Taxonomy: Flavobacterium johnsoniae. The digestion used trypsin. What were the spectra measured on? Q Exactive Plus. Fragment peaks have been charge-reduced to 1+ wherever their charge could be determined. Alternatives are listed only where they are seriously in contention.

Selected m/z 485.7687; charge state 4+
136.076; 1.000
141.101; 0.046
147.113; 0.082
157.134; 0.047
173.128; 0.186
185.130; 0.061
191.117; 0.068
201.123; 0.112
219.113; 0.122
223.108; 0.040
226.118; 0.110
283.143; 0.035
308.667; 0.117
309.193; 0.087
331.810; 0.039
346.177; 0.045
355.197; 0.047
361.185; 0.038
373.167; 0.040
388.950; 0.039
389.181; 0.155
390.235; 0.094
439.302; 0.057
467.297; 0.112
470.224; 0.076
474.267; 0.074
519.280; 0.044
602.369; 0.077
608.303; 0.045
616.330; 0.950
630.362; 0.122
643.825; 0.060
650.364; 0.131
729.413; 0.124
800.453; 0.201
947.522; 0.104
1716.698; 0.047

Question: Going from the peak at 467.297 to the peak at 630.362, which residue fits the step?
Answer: A difference of 163.065 is observed; it matches tyrosine (Y), residue mass 163.063.

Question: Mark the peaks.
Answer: immonium Y at 136.076 | y1 at 147.113 | int. AI-28 at 157.134 | int. SL-28 at 173.128 | int. AI at 185.130 | int. FA-28 at 191.117 | int. SL at 201.123 | int. FA at 219.113 | int. PAG at 226.118 | y5^2 at 308.667 | int. PEK at 355.197 | int. PAGY at 389.181 | y3 at 390.235 | a5 at 439.302 | b5 at 467.297 | int. PEKD at 470.224 | y8^2 at 474.267 | y4 at 519.280 | a6 at 602.369 | y5 at 616.330 | b6 at 630.362 | y6 at 729.413 | y7 at 800.453 | y8 at 947.522

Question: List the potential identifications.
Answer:
1. KIPAGYYSLFAIPEKDK, very strong